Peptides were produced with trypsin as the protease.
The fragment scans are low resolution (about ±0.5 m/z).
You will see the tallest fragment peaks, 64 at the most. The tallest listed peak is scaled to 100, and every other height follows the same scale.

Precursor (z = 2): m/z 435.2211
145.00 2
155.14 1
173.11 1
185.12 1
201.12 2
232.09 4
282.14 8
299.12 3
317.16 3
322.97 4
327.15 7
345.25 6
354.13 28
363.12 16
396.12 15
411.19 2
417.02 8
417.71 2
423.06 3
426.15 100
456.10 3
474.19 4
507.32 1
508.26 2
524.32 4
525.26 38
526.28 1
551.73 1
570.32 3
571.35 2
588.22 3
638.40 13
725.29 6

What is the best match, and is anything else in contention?
1. SGSIENPR[Label:13C(6)15N(4)] (99%)

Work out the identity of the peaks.
b2 = 145.00, y1 = 185.12, b3 = 232.09, y2 = 282.14, a4 = 317.16, b4-H2O = 327.15, b4 = 345.25, y6-H2O 2+ = 354.13, y6 2+ = 363.12, y3 = 396.12, precursor-H2O 2+ = 426.15, b5-H2O = 456.10, b5 = 474.19, y4 = 525.26, y4 M+1 = 526.28, b6-H2O = 570.32, b6 = 588.22, y5 = 638.40, y6 = 725.29

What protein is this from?
Probable malate:quinone oxidoreductase 2 (mqo2, P65424), residues 100 to 107.

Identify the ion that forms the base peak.
That's precursor-H2O 2+ at m/z 426.15, in other words the whole peptide after loss of water.

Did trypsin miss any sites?
None present.

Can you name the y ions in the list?
y1, y2, y3, y4, y5 and y6.